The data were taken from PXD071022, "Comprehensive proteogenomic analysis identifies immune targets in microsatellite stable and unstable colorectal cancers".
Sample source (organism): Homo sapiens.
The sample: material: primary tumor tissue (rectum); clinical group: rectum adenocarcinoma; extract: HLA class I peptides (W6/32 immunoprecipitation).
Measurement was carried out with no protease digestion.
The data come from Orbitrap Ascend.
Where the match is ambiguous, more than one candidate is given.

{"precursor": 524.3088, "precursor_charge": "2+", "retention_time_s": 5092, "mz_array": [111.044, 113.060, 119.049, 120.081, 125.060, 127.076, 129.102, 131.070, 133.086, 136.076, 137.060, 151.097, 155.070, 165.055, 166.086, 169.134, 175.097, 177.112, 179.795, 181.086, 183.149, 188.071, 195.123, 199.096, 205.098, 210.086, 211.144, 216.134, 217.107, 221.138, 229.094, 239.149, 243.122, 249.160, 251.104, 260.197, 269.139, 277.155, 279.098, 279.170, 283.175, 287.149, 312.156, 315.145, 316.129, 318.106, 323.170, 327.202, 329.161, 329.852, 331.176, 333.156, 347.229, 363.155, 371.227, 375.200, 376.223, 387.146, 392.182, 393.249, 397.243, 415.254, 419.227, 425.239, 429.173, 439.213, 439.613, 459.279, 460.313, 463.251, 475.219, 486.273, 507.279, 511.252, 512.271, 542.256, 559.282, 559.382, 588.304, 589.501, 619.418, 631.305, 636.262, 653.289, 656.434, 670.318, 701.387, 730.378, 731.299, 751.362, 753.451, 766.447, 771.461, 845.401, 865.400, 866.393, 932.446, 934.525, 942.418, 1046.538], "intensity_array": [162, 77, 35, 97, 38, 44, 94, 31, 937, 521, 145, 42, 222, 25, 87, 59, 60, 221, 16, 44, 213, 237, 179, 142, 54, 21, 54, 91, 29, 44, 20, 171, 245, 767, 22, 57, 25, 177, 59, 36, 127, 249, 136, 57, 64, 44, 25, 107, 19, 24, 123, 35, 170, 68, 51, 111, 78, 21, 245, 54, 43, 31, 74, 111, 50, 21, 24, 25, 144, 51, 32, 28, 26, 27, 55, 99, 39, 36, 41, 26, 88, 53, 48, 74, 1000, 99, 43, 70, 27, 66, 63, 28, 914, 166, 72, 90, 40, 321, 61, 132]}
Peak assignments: 656.434: y6, 771.461: y7, 249.160: a2, 136.076: imm(Y), 934.525: y8, 392.182: b3, 277.155: b2, 347.229: y3, 460.313: y4, 312.156: internal DPV, 425.239: internal DPVI, 753.451: y7-H2O, 260.197: y2, 397.243: internal PVIS, 701.387: b6, 588.304: b5, 559.382: y5, 475.219: internal YDPV
Candidate sequences: {"LYDPVISKL": 0.99}
Modifications: none | Chemical formula: C50H82N10O14 | Mass error: +1.8 ppm | Intensity explained: 41% | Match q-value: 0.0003 | Source protein: Microspherule protein 1 (MCRS1, Q96EZ8) | Location: 179-187 | Measured neutral mass: 1046.603 Da